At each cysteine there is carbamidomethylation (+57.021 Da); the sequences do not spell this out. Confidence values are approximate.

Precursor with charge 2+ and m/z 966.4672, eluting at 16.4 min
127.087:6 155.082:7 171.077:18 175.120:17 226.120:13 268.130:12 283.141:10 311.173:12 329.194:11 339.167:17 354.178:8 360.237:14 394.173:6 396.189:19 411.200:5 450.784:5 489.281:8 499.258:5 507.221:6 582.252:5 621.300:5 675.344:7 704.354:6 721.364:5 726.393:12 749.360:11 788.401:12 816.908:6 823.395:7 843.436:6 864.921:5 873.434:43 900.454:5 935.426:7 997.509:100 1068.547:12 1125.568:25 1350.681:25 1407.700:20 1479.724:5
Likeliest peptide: GEP(ox)GPAGPQGAPGPAGEEGKR
Probability: 90%
Runners-up: nothing close
Mass error: +3.4 ppm; Intensity explained: 84%; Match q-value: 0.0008; Measured neutral mass: 1930.920 Da; Order not fixed by the main ion series: G1-E2, P5-A6, P8-Q9, P14-A15, G16-E17, G19-K20
Annotated peaks: y1 (175.120), y3 (360.237), y4 (489.281), y6 (675.344), y8 (843.436), y9 (900.454), y10 (997.509), y10++ (499.258), y11 (1068.547), y12 (1125.568), y14 (1350.681), y15 (1407.700), y15++ (704.354), y17++ (788.401), y18++ (816.908), y19++ (873.434), b7 (582.252), b11 (935.426), y19-NH3++ (864.921), b6-H2O (507.221), internal GP-CO (127.087), internal GP (155.082), internal P(ox)G (171.077), internal PQ (226.120), internal P(ox)GP (268.130), internal GPQ (283.141), internal P(ox)GPA (339.167), internal AGPQ (354.178), internal P(ox)GPAG (396.189)

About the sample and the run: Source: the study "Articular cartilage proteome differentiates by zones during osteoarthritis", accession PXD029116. Species: Homo sapiens. Sample details: material: articular cartilage; extract: deep zone. Digestion of the proteins employed trypsin. Mass spectrometer used: Q Exactive.